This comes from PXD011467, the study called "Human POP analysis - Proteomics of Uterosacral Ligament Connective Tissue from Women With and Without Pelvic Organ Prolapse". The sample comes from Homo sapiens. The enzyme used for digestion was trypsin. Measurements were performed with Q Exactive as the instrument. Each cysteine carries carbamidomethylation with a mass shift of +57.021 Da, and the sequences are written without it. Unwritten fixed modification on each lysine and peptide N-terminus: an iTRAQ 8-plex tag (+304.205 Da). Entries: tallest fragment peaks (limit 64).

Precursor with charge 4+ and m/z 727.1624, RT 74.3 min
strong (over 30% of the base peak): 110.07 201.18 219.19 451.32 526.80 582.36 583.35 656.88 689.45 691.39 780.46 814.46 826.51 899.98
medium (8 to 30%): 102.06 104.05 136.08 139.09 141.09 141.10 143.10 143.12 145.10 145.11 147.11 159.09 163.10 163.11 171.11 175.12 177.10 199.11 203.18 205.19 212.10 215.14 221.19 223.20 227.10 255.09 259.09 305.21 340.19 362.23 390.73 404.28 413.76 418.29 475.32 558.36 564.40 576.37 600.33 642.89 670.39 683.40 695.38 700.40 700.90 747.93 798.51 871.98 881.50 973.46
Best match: GITLHPELFSIDNGLLTPTMK - firm, 99%
Modifications: only the fixed ones | Formula: C118[13C]14H217N31[15N]2O37S | Calculated mass: 2904.6244 Da | Precursor error: -1.4 ppm | Intensity explained: 61% | Bond coverage: 16 of 20 | Protein's organism: Homo sapiens | Precursor neutral mass: 2904.620 Da
Peak annotations: y1 (451.32), y4 (780.46), b10-H2O^2+ (691.39), imm H (110.07), b5 (826.51), b8^2+ (583.35), b14^2+ (899.98), b7^2+ (526.80), b4 (689.45), b9^2+ (656.88), y2 (582.36), b12^2+ (814.46), y3 (683.40), y4^2+ (390.73), int TP (199.11), int GL (171.11), b2 (475.32), int PE (227.10), b3 (576.37), b10^2+ iso1 (700.90), b5^2+ (413.76), y5 (881.50), int IT (215.14), imm E (102.06), b10^2+ (700.40), b1 (362.23), int PEL (340.19), a5 (798.51), imm M (104.05), b11-H2O^2+ (747.93), b3-H2O (558.36), int GL-CO (143.12)